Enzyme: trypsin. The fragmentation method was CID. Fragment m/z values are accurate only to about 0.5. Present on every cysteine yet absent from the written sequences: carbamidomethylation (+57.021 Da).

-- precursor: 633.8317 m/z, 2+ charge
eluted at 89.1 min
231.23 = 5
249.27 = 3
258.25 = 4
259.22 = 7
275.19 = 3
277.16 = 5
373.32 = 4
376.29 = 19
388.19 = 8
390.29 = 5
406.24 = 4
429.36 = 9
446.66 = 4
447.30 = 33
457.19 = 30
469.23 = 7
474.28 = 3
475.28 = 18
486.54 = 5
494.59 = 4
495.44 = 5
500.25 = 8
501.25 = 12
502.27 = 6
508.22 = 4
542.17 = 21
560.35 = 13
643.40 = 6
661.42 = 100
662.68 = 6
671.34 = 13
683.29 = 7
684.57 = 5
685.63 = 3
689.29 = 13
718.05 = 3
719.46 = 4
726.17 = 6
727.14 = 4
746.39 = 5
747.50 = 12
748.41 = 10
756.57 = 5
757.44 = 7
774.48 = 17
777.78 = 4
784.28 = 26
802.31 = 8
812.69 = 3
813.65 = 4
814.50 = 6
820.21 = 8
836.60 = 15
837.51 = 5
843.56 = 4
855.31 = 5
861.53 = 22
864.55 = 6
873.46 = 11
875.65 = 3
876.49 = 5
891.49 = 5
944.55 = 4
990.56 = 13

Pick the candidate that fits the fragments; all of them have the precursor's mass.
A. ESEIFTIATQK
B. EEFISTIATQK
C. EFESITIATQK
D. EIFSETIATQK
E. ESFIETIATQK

C, i.e. EFESITIATQK. Ion types: b and y; matched: 7 for A, 11 for B, 14 for C, 8 for D and 7 for E.

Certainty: very high, 99%
Identified fragments:
258.25 → y2-NH3
259.22 → b2-H2O
275.19 → y2
277.16 → b2
376.29 → y3
388.19 → b3-H2O
406.24 → b3
429.36 → y4-H2O
447.30 → y4
475.28 → b4-H2O
560.35 → y5
643.40 → y6-H2O
661.42 → y6
689.29 → b6-H2O
756.57 → y7-H2O
757.44 → y7-NH3
774.48 → y7
843.56 → y8-H2O
861.53 → y8
873.46 → b8-H2O
891.49 → b8
990.56 → y9